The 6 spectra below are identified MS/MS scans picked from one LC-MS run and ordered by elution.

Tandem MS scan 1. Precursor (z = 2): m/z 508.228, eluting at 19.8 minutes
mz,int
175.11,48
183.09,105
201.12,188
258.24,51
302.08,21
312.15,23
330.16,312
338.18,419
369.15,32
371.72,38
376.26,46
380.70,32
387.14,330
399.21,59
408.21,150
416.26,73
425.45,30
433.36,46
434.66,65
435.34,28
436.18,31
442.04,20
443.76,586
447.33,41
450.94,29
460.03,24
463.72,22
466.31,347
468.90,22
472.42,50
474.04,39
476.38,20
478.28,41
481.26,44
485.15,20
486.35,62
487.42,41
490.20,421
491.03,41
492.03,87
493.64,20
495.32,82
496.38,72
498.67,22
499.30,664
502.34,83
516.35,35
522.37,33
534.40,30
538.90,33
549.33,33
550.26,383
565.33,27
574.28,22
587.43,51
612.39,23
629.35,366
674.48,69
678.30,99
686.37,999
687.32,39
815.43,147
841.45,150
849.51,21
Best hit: [Acetyl]-SAEGYQYR (0.99)
Peak labels:
y1	175.11
b2-H2O	183.09
b2	201.12
a3	302.08
b3-H2O	312.15
b3	330.16
y2	338.18
b4-H2O	369.15
b4	387.14
y6++	408.21
y7++	443.76
y3	466.31
p-H2O++	499.30
b5	550.26
y4-NH3	612.39
y4	629.35
b6	678.30
y5	686.37
y5 iso1	687.32
y6	815.43
b7	841.45

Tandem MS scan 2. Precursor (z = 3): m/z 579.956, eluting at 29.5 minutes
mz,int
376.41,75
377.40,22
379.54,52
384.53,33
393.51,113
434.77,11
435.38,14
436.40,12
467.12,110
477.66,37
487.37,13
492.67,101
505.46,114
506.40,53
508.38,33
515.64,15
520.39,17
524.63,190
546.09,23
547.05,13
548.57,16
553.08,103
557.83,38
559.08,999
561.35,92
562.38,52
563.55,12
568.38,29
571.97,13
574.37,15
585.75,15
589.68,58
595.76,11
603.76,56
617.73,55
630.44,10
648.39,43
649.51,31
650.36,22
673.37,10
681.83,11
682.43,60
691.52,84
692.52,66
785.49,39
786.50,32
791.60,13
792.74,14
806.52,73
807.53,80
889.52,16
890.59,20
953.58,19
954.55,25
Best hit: [TMT6plex]-TTESHM[Oxidation]DWEK[TMT6plex] (0.99)
Peak labels:
y1	376.41
y1 iso1	377.40
b5++ or y7+++	393.51
b6++	467.12
y2	505.46
b7++	524.63
y6++	546.09
b3	561.35
b4	648.39
y3	691.52
b5	785.49
y4	806.52
y5	953.58

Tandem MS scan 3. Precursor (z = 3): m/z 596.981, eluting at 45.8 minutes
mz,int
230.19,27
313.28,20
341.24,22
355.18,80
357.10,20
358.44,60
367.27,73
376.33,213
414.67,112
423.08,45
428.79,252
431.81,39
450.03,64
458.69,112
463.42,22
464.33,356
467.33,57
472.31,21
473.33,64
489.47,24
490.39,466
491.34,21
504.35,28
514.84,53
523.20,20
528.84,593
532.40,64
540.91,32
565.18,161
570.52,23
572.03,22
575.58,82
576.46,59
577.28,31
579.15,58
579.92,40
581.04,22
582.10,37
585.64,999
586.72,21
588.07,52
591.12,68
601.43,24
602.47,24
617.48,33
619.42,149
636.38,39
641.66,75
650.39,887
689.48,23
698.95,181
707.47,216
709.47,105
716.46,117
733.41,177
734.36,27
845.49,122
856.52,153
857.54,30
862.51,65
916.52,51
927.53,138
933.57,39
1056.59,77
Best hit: [TMT6plex]-HGGDLFAENENK[TMT6plex] (0.99)
Peak labels:
b5++	355.18
b1	367.27
y1	376.33
b6++	428.79
y5++	431.81
b7++	464.33
y6++	467.33
y2-NH3	473.33
y2	490.39
y2 iso1	491.34
b8++	528.84
y7++	540.91
b9++	585.64
y3-H2O	601.43
y3	619.42
b10++	650.39
b11++	707.47
b5	709.47
y4-NH3	716.46
y4	733.41
y4 iso1	734.36
y5-NH3	845.49
b6	856.52
b6 iso1	857.54
y5	862.51
y6-NH3	916.52
b7	927.53
y6	933.57
b8	1056.59

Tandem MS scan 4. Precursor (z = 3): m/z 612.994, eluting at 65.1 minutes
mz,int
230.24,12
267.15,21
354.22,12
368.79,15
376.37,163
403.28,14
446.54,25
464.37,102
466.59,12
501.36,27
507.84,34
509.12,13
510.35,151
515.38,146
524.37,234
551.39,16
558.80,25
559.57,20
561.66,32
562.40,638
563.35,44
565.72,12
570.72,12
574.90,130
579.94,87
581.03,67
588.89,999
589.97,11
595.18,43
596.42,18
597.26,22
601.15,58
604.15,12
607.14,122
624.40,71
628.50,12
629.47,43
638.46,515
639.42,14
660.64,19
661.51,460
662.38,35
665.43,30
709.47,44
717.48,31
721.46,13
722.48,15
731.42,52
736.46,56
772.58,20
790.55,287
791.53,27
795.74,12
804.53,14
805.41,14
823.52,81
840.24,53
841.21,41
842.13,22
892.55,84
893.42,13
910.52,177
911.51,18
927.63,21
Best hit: [TMT6plex]-NSSFASSHEVWK[TMT6plex] (0.99)
Peak labels:
y1	376.37
y5++	464.37
b3-NH3	501.36
y6++	507.84
b8-H2O++	515.38
b8++	524.37
y2	562.40
y2 iso1	563.35
b9-H2O++	579.94
b9++	588.89
p-H2O+++	607.14
b10-H2O++	629.47
b10++	638.46
y3	661.51
y3 iso1	662.38
b4	665.43
b11++	731.42
b5	736.46
y4	790.55
y4 iso1	791.53
b6	823.52
b7-H2O	892.55
b7-H2O iso1	893.42
b7	910.52
b7 iso1	911.51
y5	927.63

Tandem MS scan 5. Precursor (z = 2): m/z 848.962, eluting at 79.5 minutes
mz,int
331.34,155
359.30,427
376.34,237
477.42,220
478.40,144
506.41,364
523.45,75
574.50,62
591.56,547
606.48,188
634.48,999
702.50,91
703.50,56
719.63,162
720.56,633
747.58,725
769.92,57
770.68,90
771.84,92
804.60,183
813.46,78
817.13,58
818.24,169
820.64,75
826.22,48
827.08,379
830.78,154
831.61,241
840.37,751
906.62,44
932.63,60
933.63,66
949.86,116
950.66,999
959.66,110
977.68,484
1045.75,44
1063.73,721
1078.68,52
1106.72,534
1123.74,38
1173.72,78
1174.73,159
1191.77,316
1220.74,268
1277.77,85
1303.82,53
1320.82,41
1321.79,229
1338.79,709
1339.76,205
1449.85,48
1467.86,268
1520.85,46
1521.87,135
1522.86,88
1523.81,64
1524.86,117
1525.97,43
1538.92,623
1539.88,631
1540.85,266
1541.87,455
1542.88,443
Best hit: [TMT6plex]-EFQLTEENTK[TMT6plex] (0.99)
Peak labels:
a1	331.34
b1	359.30
y1	376.34
y2	477.42
b2	506.41
y7-H2O++	523.45
y3-NH3	574.50
y3	591.56
a3	606.48
b3	634.48
y4-H2O	702.50
a4	719.63
y4	720.56
b4	747.58
a5	820.64
b5-NH3 or y5-H2O	831.61
p-H2O++	840.37
y6-H2O	932.63
y6-NH3	933.63
y6	950.66
b6-H2O	959.66
b6	977.68
y7-H2O	1045.75
y7	1063.73
a7	1078.68
b7	1106.72
y8-H2O	1173.72
y8-NH3	1174.73
y8	1191.77
b8	1220.74
b9-H2O	1303.82
y9-H2O	1320.82
b9	1321.79
y9	1338.79
y9 iso1	1339.76

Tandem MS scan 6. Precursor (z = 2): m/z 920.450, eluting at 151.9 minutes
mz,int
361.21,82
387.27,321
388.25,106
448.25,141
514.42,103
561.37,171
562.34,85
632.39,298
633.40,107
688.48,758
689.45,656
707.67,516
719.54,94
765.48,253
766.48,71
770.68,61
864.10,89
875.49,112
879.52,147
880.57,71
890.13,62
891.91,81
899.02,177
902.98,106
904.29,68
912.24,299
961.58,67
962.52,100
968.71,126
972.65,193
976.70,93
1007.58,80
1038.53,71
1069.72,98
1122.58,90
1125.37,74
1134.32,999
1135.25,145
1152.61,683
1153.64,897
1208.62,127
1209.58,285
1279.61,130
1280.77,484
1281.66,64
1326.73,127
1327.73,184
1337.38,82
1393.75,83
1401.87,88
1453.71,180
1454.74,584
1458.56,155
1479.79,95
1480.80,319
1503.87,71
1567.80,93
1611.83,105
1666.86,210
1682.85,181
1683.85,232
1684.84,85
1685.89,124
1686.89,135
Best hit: [TMT6plex]-MSLASC[Carbamidomethyl]GTDWDIVR (0.99)
Peak labels:
b1	361.21
y3	387.27
y3 iso1	388.25
b2	448.25
b3	561.37
b3 iso1	562.34
b4	632.39
b4 iso1	633.40
y5	688.48
b5	719.54
b6	879.52
b6 iso1	880.57
y8	961.58
b9	1152.61
y10	1208.62
y11	1279.61
b11	1453.71
y13	1479.79

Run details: The sample derives from Homo sapiens. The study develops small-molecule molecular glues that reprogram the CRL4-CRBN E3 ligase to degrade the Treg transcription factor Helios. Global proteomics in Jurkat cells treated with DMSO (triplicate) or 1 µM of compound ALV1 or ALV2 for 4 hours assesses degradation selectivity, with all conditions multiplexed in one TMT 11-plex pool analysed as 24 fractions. Sample details: run type: fraction series; strain: Jurkat; material: cells; health: T-cell acute lymphoblastic leukemia cell line; time: 4 hours; tmt channels: vehicle (DMSO) x3, ALV1 1 µM, ALV2 1 µM; fraction: 13. The protease used was trypsin. Instrument: Orbitrap Fusion Lumos (fragmentation by CID). Low-resolution MS/MS; allow 0.5 m/z on fragment masses.